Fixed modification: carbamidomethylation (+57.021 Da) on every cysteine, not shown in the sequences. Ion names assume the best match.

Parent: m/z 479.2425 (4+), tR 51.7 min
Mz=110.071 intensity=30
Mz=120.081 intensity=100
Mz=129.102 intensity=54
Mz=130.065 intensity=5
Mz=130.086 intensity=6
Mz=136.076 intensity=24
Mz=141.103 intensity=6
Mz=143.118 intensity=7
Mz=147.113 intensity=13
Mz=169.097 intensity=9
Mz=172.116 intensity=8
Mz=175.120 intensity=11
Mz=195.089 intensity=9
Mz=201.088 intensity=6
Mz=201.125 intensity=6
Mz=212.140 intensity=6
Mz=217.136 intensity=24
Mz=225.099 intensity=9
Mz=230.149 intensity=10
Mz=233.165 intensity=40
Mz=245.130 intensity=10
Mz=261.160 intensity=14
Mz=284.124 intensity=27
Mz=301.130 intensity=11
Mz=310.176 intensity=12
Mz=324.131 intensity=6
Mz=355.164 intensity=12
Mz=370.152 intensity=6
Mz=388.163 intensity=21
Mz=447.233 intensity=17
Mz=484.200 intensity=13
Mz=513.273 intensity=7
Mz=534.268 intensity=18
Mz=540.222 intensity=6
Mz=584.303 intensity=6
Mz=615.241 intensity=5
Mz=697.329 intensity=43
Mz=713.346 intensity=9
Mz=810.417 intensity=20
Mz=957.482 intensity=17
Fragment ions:
110.071  immonium H
120.081  immonium F
129.102  y1-H2O
130.086  y1-NH3
136.076  immonium Y
141.103  int(PA-CO)
147.113  y1
169.097  int(PA)
201.088  int(AE)
212.140  b2-H2O
217.136  int(ML-CO)
225.099  int(SH)
230.149  b2
233.165  int(LF-CO)
245.130  int(ML)
261.160  int(LF)
284.124  int(PAD)
301.130  int(HY)
310.176  y2
355.164  int(PADA)
370.152  int(YSH-H2O)
388.163  int(YSH)
447.233  y3
484.200  int(PADAE)
534.268  y4
584.303  b6
615.241  int(PADAEM)
697.329  y5
713.346  b7
810.417  y6
957.482  parent^2
Call: TKPADAEMLFIYSHYK
ID confidence: firm
Modifications: none | Calculated monoisotopic mass: 1912.9393 Da | Precursor error: +0.8 ppm | Share of listed intensity explained: 90% | Protein's organism: Oryctolagus cuniculus | Stretches of unproven order: T1-K2, P3-A6, M8-F10

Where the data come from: The origin of the sample is Oryctolagus cuniculus. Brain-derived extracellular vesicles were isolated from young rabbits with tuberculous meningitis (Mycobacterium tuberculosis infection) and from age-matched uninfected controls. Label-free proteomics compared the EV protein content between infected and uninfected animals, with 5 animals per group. Recorded for this sample: material: brain-derived extracellular vesicles. Protein cleavage by trypsin. The instrument was Orbitrap Exploris 240.